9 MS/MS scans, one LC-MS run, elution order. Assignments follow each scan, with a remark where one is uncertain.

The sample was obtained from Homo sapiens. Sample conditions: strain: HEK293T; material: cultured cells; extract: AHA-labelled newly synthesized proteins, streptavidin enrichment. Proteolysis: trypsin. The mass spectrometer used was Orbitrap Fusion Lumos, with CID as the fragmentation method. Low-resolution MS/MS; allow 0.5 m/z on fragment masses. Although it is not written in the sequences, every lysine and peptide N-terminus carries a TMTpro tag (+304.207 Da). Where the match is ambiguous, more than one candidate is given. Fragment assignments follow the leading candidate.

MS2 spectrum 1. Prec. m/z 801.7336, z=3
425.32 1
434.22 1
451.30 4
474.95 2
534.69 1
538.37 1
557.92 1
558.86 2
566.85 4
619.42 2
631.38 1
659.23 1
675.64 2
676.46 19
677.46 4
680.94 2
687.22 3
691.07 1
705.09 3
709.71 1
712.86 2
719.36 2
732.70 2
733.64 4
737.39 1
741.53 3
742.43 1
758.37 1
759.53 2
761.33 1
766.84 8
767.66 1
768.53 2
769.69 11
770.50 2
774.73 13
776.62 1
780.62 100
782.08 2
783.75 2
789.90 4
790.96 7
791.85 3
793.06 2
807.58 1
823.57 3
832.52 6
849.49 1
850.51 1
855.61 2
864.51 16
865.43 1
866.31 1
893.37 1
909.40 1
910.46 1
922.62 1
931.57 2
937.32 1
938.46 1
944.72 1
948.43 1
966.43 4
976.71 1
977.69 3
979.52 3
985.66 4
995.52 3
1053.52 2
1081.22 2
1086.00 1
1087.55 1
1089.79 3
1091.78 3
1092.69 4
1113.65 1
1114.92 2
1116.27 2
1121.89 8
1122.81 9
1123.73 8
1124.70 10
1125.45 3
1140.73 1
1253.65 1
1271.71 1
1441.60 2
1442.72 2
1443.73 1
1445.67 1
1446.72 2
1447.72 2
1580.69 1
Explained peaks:
y1	451.30
y7(2+)	566.85
b3	619.42
y3	676.46
y3 iso1	677.46
b10(2+)	705.09
y10(2+)	719.36
b11(2+)	733.64
b12(2+)	790.96
y4	823.57
b13-H2O(2+)	855.61
b13(2+)	864.51
b6	966.43
y15(2+)	985.66
y6	995.52
Interpretation: EANFTVSSMHGDM(ox)PQK
Chance of being right: 0.98
Other contenders: none close
Modified residues: oxidation on M13; Elemental formula: C90[13C]14H165N23[15N]4O33S2; Intensity explained: 22%; Organism: Homo sapiens

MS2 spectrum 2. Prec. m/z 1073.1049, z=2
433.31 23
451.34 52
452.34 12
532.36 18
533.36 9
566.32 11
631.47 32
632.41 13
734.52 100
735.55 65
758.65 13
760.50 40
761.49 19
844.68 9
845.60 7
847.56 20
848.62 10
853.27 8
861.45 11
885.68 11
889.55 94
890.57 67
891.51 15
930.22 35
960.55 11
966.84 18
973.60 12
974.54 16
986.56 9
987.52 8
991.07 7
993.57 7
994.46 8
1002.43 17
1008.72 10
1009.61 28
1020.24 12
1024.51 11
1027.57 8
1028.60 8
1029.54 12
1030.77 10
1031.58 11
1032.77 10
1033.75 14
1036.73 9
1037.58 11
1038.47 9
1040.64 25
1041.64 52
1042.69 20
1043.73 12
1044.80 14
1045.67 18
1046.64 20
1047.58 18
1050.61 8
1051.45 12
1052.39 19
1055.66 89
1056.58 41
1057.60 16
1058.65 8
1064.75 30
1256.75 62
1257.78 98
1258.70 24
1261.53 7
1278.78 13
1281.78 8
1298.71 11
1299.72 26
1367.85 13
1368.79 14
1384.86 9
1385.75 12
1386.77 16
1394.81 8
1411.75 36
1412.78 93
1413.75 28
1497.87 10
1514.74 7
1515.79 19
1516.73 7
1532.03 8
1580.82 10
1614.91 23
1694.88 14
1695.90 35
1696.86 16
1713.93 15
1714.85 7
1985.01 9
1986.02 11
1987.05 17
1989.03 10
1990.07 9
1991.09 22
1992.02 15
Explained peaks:
b1	433.31
y1	451.34
y1 iso1	452.34
b2	532.36
y2	566.32
b3	631.47
b3 iso1	632.41
y4	734.52
b4	760.50
b4 iso1	761.49
y5	847.56
y5 iso1	848.62
a5	861.45
b5	889.55
b5 iso1	890.57
b6	986.56
a7	1045.67
y7-NH3 or b7-H2O	1055.66
y9	1256.75
b9-NH3	1281.78
b9	1298.71
y10-NH3	1368.79
y10	1385.75
b10-NH3	1394.81
b10	1411.75
y11	1514.74
b13	1694.88
y13-NH3	1695.90
y13-NH3 iso1	1696.86
Interpretation: QVVEEPSPQLPADK
Chance of being right: 0.99
Other contenders: none close
Modified residues: only the fixed ones; Elemental formula: C83[13C]14H159N19[15N]4O30; Intensity explained: 41%; Organism: Homo sapiens

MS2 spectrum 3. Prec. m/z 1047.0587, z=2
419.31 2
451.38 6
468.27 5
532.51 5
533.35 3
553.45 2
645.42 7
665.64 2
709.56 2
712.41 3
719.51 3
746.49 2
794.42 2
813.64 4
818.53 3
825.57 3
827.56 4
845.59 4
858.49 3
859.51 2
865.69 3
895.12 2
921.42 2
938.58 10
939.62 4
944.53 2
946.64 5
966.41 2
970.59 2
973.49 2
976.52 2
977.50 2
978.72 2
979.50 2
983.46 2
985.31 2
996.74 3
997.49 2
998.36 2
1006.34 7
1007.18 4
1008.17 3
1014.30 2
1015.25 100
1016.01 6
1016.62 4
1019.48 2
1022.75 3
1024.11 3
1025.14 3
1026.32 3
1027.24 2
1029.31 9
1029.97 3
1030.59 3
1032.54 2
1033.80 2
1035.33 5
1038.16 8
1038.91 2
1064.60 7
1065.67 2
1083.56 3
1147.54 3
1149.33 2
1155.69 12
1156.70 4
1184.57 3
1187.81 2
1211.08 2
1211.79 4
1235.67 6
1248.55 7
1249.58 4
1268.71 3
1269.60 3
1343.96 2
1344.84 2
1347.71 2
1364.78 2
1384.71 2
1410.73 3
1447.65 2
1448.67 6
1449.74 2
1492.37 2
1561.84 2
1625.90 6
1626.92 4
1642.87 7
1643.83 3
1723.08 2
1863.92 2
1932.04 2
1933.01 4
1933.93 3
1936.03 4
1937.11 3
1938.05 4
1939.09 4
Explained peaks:
b1	419.31
y1	451.38
b3	645.42
y3-NH3	712.41
b4	746.49
b5-H2O	827.56
b5	845.59
y4	858.49
y4 iso1	859.51
b6	946.64
y5	973.49
b7-NH3	1016.62
prec-H2O(2+)	1038.16
y7	1147.54
b9	1235.67
y8	1248.55
y8 iso1	1249.58
b10	1364.78
y10	1448.67
y10 iso1	1449.74
y11	1561.84
b12	1642.87
b12 iso1	1643.83
Interpretation: NLLTVTSSDEM(ox)MK
Chance of being right: 0.60
Other contenders: NLLTVTSSDEMM(ox)K (0.35)
The doubt is over which residue is modified.
Organism: Homo sapiens

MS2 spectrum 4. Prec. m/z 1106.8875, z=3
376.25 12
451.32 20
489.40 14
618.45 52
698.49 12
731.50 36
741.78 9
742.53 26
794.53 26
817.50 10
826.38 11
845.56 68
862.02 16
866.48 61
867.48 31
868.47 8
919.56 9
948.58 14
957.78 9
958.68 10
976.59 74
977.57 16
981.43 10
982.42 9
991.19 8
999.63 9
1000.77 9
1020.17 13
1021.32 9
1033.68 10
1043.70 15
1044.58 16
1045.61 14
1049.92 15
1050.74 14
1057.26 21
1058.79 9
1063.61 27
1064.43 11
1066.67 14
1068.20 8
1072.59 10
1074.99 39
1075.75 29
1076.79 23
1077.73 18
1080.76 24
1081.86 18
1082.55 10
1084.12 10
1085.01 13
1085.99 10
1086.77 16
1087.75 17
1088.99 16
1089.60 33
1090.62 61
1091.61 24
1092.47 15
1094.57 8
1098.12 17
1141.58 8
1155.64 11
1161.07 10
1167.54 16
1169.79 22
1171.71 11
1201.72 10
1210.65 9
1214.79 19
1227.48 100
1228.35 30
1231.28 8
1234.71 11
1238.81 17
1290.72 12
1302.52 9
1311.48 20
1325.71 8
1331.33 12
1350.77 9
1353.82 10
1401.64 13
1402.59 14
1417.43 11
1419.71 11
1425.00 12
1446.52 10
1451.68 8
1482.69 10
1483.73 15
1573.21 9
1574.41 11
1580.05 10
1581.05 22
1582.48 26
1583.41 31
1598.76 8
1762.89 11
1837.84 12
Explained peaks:
y6	698.49
y8	866.48
y8 iso1	867.48
y9	981.43
b16(2+)	1020.17
y11	1167.54
b19(2+)	1169.79
b20(2+)	1227.48
b22(2+)	1311.48
b9	1353.82
y27(2+)	1451.68
b10	1482.69
Interpretation: LEWLQQHGGEPAAGPYLSVDPAPPAEER
Chance of being right: 0.90
Other contenders: none close
Modified residues: only the fixed ones; Elemental formula: C143[13C]7H225N37[15N]2O46; Intensity explained: 17%; Organism: Homo sapiens

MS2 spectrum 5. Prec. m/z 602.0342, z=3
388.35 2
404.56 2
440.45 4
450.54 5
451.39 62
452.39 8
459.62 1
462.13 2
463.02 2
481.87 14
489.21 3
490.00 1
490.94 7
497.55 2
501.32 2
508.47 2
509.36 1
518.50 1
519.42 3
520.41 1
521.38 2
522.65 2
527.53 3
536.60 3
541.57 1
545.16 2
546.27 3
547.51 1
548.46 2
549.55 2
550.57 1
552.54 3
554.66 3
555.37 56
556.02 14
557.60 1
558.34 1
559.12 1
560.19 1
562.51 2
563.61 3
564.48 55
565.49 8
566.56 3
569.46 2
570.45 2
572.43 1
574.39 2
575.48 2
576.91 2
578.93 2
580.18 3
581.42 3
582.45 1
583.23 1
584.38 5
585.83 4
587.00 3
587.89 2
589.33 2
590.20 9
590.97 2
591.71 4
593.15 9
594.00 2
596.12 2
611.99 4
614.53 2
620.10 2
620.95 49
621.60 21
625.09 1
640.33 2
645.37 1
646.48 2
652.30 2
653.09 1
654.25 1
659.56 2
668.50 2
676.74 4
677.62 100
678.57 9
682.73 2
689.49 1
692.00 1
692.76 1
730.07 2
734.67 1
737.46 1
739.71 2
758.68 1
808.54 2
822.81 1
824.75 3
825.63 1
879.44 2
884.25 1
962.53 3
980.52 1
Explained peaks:
y1	451.39
y1 iso1	452.39
b7-H2O(2+)	481.87
b8-H2O(2+)	555.37
y2	564.48
y2 iso1	565.49
b3	590.20
b9(2+)	620.95
y3-H2O	659.56
y3 or b10(2+)	677.62
y4	824.75
y4 iso1	825.63
Interpretation: GDLFAATFLIK
Chance of being right: 0.99
Other contenders: none close
Modified residues: only the fixed ones; Elemental formula: C74[13C]14H140N14[15N]4O21; Intensity explained: 62%; Organism: Homo sapiens

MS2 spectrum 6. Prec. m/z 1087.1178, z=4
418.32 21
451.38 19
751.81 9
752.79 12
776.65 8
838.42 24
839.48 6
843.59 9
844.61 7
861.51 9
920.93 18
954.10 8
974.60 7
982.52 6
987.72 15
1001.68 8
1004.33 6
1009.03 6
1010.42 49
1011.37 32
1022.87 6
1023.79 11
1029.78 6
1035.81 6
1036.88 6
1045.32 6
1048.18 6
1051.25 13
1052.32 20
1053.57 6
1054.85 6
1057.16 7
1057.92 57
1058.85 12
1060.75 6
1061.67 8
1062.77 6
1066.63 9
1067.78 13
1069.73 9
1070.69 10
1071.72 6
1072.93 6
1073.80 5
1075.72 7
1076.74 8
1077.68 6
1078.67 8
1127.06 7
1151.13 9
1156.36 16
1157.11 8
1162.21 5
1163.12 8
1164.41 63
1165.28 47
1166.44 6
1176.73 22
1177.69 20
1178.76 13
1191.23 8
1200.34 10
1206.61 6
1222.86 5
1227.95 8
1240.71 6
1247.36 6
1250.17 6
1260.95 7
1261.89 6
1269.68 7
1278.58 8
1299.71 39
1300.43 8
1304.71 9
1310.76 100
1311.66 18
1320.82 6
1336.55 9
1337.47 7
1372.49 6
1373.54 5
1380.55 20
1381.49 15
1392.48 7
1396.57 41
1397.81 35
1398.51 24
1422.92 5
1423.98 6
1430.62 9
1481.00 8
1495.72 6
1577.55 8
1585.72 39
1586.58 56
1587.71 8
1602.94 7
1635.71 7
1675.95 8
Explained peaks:
b1	418.32
y1	451.38
y21(3+)	920.93
y16(2+)	974.60
b13(2+)	1010.42
b16(2+)	1151.13
y20(2+)	1164.41
b8	1176.73
b8 iso1	1177.69
b20(2+)	1336.55
y21(2+)	1380.55
y25(2+)	1585.72
Interpretation: IPNTSLFVPLTVKPQGPSADGDVGAELTRPLDK
Chance of being right: 0.99
Other contenders: none close
Modified residues: only the fixed ones; Elemental formula: C177[13C]21H325N43[15N]6O58; Intensity explained: 22%; Organism: Homo sapiens

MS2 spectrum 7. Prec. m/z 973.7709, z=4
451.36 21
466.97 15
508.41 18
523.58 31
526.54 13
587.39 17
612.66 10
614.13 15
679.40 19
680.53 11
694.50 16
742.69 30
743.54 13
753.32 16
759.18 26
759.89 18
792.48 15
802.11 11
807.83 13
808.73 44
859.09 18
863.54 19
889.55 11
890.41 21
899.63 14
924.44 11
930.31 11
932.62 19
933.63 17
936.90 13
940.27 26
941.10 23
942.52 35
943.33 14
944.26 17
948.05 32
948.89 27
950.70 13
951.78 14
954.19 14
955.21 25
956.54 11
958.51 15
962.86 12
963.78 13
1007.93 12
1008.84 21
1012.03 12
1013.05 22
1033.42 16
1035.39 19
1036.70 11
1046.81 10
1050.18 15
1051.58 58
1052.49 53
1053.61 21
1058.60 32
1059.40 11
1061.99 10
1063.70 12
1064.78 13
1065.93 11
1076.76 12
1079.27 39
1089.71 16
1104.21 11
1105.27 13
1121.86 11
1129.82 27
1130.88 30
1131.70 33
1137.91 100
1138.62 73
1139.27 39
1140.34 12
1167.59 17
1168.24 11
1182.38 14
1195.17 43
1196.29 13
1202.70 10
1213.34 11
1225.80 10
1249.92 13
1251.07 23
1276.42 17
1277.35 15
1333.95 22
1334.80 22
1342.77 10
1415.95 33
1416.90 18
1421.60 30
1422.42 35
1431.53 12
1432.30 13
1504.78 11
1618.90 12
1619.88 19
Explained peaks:
y1	451.36
y2	508.41
b3	679.40
b3 iso1	680.53
y3	694.50
b4	792.48
b5	863.54
y9(2+) or y17(3+)	889.55
b6-H2O	932.62
b6	950.70
y6	1051.58
b7	1063.70
b17-H2O(2+)	1130.88
y14(2+)	1137.91
y16(2+)	1276.42
y17(2+)	1333.95
b19(2+)	1421.60
b10	1504.78
b11	1618.90
Interpretation: FNIIASLYDYNPNLATYMKPEMWGK
Chance of being right: 0.99
Other contenders: none close
Modified residues: only the fixed ones; Elemental formula: C163[13C]21H278N34[15N]6O47S2; Intensity explained: 22%

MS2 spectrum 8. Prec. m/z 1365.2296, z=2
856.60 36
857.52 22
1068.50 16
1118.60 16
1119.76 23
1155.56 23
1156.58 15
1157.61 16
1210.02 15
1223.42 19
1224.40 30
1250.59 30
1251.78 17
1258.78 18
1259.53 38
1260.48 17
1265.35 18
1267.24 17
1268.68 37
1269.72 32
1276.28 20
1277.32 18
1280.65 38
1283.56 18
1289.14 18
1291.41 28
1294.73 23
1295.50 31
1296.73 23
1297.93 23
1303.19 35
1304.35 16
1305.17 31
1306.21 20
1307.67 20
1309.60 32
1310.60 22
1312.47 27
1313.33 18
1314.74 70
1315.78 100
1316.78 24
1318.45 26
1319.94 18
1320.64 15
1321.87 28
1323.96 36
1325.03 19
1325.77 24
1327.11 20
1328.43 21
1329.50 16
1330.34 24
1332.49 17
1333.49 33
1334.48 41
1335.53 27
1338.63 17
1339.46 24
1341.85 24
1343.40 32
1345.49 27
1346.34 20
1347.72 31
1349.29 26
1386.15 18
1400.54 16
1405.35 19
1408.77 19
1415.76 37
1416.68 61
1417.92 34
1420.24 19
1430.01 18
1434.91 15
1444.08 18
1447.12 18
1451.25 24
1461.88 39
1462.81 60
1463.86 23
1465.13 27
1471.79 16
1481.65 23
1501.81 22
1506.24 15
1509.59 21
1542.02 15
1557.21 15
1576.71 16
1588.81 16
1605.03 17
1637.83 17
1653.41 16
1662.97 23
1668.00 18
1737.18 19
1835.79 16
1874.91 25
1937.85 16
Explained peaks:
y7	856.60
y7 iso1	857.52
b7	1068.50
y9	1118.60
b8	1155.56
b8 iso1	1156.58
b9-H2O	1250.59
b9-H2O iso1	1251.78
b9	1268.68
b9 iso1	1269.72
y11	1314.74
b10	1415.76
y12	1461.88
Interpretation: EFTGSQNSIFPVFDNLLLLDR
Chance of being right: 0.90
Other contenders: none close
Modified residues: only the fixed ones; Elemental formula: C119[13C]7H194N28[15N]2O37; Intensity explained: 16%; Organism: Homo sapiens

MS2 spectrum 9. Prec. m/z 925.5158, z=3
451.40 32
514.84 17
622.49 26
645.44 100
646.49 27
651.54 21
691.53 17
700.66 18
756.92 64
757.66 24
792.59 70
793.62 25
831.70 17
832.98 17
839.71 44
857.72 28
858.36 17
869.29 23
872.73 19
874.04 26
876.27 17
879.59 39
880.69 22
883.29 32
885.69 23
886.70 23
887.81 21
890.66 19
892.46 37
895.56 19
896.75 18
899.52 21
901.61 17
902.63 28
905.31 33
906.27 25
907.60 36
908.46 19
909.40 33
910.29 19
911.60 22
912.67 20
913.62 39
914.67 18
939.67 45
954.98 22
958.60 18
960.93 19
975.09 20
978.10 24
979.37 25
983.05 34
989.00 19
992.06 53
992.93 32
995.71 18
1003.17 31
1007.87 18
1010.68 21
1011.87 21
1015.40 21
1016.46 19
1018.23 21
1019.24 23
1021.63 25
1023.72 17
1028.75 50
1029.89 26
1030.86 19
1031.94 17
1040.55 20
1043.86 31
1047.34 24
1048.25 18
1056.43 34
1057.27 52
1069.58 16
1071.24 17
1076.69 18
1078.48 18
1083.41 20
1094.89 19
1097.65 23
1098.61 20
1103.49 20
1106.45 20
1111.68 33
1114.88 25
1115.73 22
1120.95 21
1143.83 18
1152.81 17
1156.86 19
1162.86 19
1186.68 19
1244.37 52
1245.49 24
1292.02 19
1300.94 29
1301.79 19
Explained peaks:
y5	645.44
y5 iso1	646.49
y6	792.59
y6 iso1	793.62
b15(2+)	839.71
y16(2+) or b16-H2O(2+)	874.04
y7	879.59
y7 iso1	880.69
b16(2+)	883.29
b7-H2O	911.60
b17-H2O(2+)	939.67
b18-H2O(2+)	983.05
b18(2+)	992.06
y8 or b8-H2O	1010.68
b8	1028.75
b8 iso1	1029.89
y9	1097.65
y9 iso1	1098.61
b22(2+)	1244.37
b23(2+)	1300.94
Interpretation: LGLANGVVSAGSSIFSMSFPFLIR
Chance of being right: 0.90
Other contenders: none close
Modified residues: only the fixed ones; Elemental formula: C122[13C]7H205N29[15N]2O34S; Intensity explained: 29%; Organism: Homo sapiens